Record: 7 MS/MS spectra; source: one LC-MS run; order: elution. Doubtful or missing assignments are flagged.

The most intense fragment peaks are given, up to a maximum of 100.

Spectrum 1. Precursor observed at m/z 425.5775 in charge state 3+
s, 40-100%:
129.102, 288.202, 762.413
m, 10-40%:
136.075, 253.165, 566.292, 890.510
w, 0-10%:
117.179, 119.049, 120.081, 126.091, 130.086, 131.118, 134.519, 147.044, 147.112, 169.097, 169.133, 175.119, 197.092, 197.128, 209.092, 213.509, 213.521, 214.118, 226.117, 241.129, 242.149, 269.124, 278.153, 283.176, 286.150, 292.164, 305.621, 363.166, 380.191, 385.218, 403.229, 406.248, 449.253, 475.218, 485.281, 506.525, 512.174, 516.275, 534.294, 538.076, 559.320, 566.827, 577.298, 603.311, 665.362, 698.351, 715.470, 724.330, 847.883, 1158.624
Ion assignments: 126.091: Imm-K(ac)-NH3 | 136.075: Imm-Y | 169.133: internal-PV-CO | 175.119: y1 | 197.092: b2-NH3 | 197.128: internal-PV | 214.118: b2 | 288.202: y2 | 385.218: y3-H2O | 403.229: y3 | 475.218: internal-PVYD | 566.292: y4 | 665.362: y5 | 762.413: y6 | 890.510: y7
Ranked matches:
1. VNK(ac)KPVYDLR via the M+1 peak: probable

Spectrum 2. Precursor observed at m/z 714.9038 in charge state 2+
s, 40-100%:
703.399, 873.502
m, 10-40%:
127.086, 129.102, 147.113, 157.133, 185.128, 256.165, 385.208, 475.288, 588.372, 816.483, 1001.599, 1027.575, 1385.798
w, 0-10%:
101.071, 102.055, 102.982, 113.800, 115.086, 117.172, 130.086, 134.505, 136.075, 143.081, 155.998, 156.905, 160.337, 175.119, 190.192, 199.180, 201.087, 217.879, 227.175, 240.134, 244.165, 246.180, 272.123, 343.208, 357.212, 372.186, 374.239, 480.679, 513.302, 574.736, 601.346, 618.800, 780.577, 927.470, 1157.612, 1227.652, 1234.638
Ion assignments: 101.071: Imm-Q | 102.055: Imm-E | 115.086: internal-AA-CO | 129.102: y1-H2O | 130.086: y1-NH3 | 143.081: internal-AA | 147.113: y1 | 157.133: a2 | 185.128: b2 | 201.087: internal-AE | 246.180: y2 | 256.165: b3 | 272.123: internal-AAE | 357.212: y3-NH3 | 374.239: y3 | 385.208: b4 | 475.288: y4 | 513.302: y9-H2O^2 | 588.372: y5 | 703.399: y6 | 816.483: y7 | 873.502: y8
Ranked matches:
1. LAAEK(ac)GIDLTQVK via the M+1 peak: confident

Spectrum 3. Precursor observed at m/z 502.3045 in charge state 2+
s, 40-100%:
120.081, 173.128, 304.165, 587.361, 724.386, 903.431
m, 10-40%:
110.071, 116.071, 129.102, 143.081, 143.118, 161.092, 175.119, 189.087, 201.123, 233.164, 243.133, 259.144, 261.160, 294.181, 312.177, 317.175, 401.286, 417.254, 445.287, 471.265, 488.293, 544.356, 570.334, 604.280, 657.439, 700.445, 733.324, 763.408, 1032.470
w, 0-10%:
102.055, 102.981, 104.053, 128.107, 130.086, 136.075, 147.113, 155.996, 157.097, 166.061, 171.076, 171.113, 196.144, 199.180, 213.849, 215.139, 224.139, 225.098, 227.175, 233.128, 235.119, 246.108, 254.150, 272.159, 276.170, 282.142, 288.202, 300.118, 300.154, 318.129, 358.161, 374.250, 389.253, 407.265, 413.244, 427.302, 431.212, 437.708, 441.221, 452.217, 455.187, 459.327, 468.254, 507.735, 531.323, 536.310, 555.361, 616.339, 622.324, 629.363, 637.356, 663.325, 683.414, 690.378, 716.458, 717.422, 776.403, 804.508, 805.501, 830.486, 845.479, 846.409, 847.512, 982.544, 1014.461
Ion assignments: 120.081: Imm-F | 129.102: a2 | 157.097: b2 | 175.119: y1 | 276.170: a3 | 294.181: y5^2 | 304.165: b3 | 471.265: y4-NH3 | 488.293: y4 | 570.334: y5-NH3 | 587.361: b6 | 683.414: y6-NH3 | 700.445: y6 | 830.486: y7-NH3 | 847.512: y7
Ranked matches:
1. GVFIVAAK(carb)R: probable

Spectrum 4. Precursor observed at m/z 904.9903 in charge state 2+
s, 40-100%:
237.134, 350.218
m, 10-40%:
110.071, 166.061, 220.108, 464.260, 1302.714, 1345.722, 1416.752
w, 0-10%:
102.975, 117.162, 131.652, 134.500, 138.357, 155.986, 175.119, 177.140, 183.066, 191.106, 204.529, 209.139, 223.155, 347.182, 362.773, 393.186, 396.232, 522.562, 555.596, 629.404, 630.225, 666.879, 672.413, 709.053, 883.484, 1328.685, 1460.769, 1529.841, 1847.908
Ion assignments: 110.071: Imm-H | 175.119: y1 | 209.139: a2 | 237.134: b2 | 350.218: b3 | 464.260: b4 | 1328.685: y11-NH3
Ranked matches:
1. VHINPNSLFDVQ(deam)VK(ac)R: possible

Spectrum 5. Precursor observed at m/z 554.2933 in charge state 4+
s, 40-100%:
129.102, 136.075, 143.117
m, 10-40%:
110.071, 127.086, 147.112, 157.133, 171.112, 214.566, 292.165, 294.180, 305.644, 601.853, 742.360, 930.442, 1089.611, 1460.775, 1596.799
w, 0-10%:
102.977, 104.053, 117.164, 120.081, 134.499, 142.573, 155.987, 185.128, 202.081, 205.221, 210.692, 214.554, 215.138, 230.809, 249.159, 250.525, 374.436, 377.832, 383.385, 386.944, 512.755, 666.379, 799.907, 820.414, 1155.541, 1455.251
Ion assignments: 104.053: Imm-M | 110.071: Imm-H | 120.081: Imm-F | 129.102: y1-H2O | 136.075: Imm-Y | 143.117: a2 | 147.112: y1 | 157.133: internal-AI-CO | 171.112: b2 | 185.128: internal-AI | 215.138: internal-LT | 294.180: y2 | 512.755: y8^2 | 742.360: y13^2 | 1155.541: y9 | 1596.799: y14
Ranked matches:
1. VAIYK(ac)LTGAVMHYGNMKFK via the M+1 peak: probable

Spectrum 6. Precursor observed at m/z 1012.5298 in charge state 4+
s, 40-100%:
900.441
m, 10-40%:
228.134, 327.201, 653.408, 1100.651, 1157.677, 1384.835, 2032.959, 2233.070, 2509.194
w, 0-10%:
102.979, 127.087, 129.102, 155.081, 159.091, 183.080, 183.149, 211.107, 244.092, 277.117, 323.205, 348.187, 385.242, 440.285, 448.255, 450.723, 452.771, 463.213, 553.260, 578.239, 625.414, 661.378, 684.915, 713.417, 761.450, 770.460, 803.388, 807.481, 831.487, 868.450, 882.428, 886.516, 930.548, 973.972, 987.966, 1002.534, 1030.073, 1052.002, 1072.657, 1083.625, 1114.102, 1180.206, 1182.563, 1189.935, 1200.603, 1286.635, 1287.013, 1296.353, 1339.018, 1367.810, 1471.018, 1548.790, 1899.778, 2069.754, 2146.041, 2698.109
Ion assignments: 127.087: internal-PG-CO | 129.102: y1-H2O | 155.081: internal-PG | 159.091: Imm-W | 211.107: b2-NH3 | 228.134: b2 | 244.092: internal-DQ | 277.117: internal-FE | 323.205: internal-PPK | 327.201: b3 | 348.187: y4 | 440.285: b4 | 448.255: internal-PGPPV | 450.723: y9^2 | 452.771: b9^2 | 463.213: y5 | 553.260: internal-PPKDD | 578.239: y6 | 625.414: a6 | 653.408: b6 | 803.388: y8 | 807.481: b8 | 882.428: y9-H2O | 886.516: b9-H2O | 900.441: y9 | 1072.657: a11 | 1083.625: b11-NH3 | 1100.651: b11 | 1157.677: b12 | 1286.635: y12 | 1367.810: b14 | 2032.959: y19 | 2146.041: y20 | 2233.070: y21 | 2509.194: y23
Ranked matches:
1. LNVLGRPGPPVGPIK(ac)FESISADQMTLSWLPPKDDGGSK via the M+1 peak: confident

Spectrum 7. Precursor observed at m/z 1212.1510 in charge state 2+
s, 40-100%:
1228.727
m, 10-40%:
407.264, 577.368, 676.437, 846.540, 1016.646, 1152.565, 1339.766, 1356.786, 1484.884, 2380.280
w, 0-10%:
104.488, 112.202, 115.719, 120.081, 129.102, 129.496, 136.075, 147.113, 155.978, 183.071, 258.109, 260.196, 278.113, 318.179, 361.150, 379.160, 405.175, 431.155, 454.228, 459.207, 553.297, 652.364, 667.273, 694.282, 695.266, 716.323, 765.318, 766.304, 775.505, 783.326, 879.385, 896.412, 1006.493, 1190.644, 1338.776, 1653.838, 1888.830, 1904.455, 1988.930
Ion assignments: 120.081: Imm-F | 129.102: y1-H2O | 136.075: Imm-Y | 147.113: y1 | 258.109: internal-GEA | 260.196: y2 | 278.113: b2 | 318.179: internal-GIF | 361.150: b3-H2O | 379.160: b3 | 405.175: internal-FGEA | 407.264: y3 | 454.228: internal-PDGIA | 553.297: internal-PDGIAV | 577.368: y5 | 676.437: y6 | 694.282: b6-H2O | 695.266: b6-NH3 | 765.318: b7-H2O | 766.304: b7-NH3 | 775.505: y7 | 783.326: b7 | 846.540: y8 | 879.385: b8-NH3 | 896.412: b8 | 1016.646: y10 | 1228.727: y12 | 1338.776: y13-H2O | 1339.766: y13-NH3 | 1356.786: y13
Ranked matches:
1. YNTFGEALK(ac)QPDGIAVVGIFLK via the M+1 peak: confident

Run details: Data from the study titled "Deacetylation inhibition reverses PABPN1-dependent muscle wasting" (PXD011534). Species sampled: Mus musculus. The study asks how reduced PABPN1 levels cause muscle wasting by comparing proteome and acetylome of mouse muscles expressing shRNA against PABPN1 with control muscles. Acetylated peptides were enriched with anti-acetyl-lysine beads and analysed alongside total proteomes. Sample details: genotype: PABPN1 knockdown (shRNA); extract: acetyl-lysine peptide enrichment. Protease used: trypsin. The instrument in this experiment was Q Exactive.